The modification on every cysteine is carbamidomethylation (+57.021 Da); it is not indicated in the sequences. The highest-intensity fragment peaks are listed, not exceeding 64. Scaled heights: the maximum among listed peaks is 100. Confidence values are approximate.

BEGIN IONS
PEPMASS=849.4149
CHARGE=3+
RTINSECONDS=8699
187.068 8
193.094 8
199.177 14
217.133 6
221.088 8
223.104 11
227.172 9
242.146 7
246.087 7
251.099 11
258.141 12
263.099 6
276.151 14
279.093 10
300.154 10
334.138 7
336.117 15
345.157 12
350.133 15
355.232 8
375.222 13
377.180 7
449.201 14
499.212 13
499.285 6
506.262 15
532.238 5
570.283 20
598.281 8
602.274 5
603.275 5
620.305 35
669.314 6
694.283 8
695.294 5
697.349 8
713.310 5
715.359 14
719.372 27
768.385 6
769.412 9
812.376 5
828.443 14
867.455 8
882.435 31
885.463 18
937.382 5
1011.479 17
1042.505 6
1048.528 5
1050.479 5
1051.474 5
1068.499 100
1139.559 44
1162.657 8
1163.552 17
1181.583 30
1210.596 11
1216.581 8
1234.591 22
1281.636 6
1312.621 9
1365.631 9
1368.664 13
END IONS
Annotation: 276.151 (y2+); 375.222 (y3+); 506.262 (y4+); 620.305 (y5+); 719.372 (y6+); 882.435 (y7+); 1011.479 (y8+); 1068.499 (y9+); 1181.583 (y10+); 1312.621 (y11+); 227.172 (b2+); 355.232 (b3+); 499.285 (b5+); 715.359 (b7+); 828.443 (b8+); 885.463 (b9+); 1048.528 (b10+); 1163.552 (b11+); 1234.591 (b12+); 1365.631 (b13+); 258.141 (y2-H2O+); 603.275 (y5-NH3+); 1050.479 (y9-H2O+); 1051.474 (y9-NH3+); 697.349 (b7-H2O+); 867.455 (b9-H2O+); 1216.581 (b12-H2O+); 199.177 (a2+); 300.154 (ELG internal); 336.117 (GYD internal); 345.157 (VNM internal); 350.133 (YDA internal); 377.180 (YVN internal); 449.201 (LGYD internal)
ID: ILQGSSELGYDAMLGEYVNMVEK
Reliability: probable
Modifications: none
Mass error: +5.8 ppm
Intensity explained: 67%
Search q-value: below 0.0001
Neutral mass: 2545.223 Da
Apparently also in the isolation window: SYIEGYVPSQADVAVFDAISAAPSADLCHALR [z=4] - 713.310 (b6+); 769.412 (y6+); 812.376 (b7+); 1042.505 (y9+); 1139.559 (y10+); 1210.596 (y11+); 1281.636 (y12+); 1368.664 (y13+)

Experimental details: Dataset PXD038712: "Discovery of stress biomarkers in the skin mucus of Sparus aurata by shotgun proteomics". Organism of origin: Sparus aurata. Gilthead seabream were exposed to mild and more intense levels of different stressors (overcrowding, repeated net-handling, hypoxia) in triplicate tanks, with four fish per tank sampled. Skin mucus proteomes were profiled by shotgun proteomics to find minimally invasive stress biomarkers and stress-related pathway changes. The peptides result from digestion with trypsin. Instrument for these spectra: Q Exactive.